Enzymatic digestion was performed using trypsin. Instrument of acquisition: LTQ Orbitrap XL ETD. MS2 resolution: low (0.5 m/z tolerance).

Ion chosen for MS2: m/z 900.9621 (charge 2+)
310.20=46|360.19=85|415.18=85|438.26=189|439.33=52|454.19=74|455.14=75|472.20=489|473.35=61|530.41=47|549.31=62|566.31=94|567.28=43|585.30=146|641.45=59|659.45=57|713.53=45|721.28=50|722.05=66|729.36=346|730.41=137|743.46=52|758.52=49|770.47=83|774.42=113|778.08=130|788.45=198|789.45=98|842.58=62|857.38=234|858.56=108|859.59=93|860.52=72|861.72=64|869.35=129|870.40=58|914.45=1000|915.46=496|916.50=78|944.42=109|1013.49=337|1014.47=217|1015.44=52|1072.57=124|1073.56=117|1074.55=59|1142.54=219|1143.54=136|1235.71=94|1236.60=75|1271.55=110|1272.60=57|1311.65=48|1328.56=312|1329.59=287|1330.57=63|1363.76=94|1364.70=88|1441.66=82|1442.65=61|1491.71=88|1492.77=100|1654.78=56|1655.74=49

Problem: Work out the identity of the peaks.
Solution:
| m/z | ion |
|---|---|
| 310.20 | y(2) |
| 438.26 | y(4) |
| 566.31 | y(5) |
| 729.36 | y(6) |
| 857.38 | y(7) |
| 914.45 | y(8) |
| 1013.49 | y(9) |
| 1142.54 | y(10) |
| 1271.55 | y(11) |
| 1328.56 | y(12) |
| 1441.66 | y(13) |
| 721.28 | y(13)++ |
| 778.08 | y(14)++ |
| 360.19 | b(3) |
| 473.35 | b(4) |
| 530.41 | b(5) |
| 659.45 | b(6) |
| 788.45 | b(7) |
| 944.42 | b(9) |
| 1072.57 | b(10) |
| 1235.71 | b(11) |
| 1363.76 | b(12) |
| 1491.71 | b(14) |
| 1654.78 | b(15) |
| 549.31 | y(5)-NH3 |
| 1311.65 | y(12)-NH3 |
| 842.58 | y(15)-H2O++ |
| 455.14 | b(4)-H2O |
| 641.45 | b(6)-H2O |
| 770.47 | b(7)-H2O |
| 439.33 | y(4) isotope |
| 567.28 | y(5) isotope |
| 730.41 | y(6) isotope |
| 789.45 | b(7) isotope |
| 858.56 | y(7) isotope |
| 915.46 | y(8) isotope |
| 1014.47 | y(9) isotope |
| 1143.54 | y(10) isotope |
| 1236.60 | b(11) isotope |
| 1272.60 | y(11) isotope |
| 1329.59 | y(12) isotope |
| 1364.70 | b(12) isotope |
| 1442.65 | y(13) isotope |
| 1492.77 | b(14) isotope |
| 1655.74 | b(15) isotope |

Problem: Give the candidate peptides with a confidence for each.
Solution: VFILGEEVGQYQGAYK
Chance of being right: 0.99
Could also be: none

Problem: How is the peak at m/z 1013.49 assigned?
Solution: The ion observed at m/z 1013.49 is y(9). It represents the last 9 residues (VGQYQGAYK), charge 1+.